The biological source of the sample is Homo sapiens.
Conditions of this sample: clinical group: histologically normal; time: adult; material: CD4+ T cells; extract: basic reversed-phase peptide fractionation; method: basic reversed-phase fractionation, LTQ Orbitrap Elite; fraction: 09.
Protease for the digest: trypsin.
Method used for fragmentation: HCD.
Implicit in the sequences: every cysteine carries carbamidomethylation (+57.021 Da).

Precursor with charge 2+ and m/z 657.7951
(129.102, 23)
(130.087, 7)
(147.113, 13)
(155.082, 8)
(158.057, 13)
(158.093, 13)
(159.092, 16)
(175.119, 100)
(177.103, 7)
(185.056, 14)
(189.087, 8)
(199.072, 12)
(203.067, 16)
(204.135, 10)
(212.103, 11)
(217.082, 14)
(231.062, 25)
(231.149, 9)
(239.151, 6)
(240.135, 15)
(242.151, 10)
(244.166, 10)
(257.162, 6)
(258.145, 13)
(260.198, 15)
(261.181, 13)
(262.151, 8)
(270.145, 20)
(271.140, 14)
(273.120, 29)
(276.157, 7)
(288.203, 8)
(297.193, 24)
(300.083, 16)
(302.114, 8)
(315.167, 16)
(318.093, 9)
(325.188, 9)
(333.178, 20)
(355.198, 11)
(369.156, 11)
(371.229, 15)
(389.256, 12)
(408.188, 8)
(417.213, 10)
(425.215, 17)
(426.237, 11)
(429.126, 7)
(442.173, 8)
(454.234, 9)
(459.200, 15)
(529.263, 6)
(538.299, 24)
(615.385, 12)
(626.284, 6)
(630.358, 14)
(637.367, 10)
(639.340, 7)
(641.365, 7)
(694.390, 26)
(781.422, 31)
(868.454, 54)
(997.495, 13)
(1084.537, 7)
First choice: N(deam)DSESSGVLYSR (0.99)
Precursor mass error: +1.6 ppm | Matched intensity: 44% | Protein match: Cytokine receptor-like factor 3 (CRLF3, Q8IUI8) | Residues: 296-307 | Organism: Homo sapiens | Observed mass: 1313.576 Da
Ions assigned: 158.093 y1-NH3, 175.119 y1, 189.087 SE-CO internal, 199.072 SE-H2O internal, 203.067 a2, 217.082 SE internal, 231.062 b2, 262.151 y2, 300.083 b3-H2O, 318.093 b3, 408.188 y3-NH3, 425.215 y3, 429.126 b4-H2O, 538.299 y4, 637.367 y5, 694.390 y6, 781.422 y7, 868.454 y8, 997.495 y9, 1084.537 y10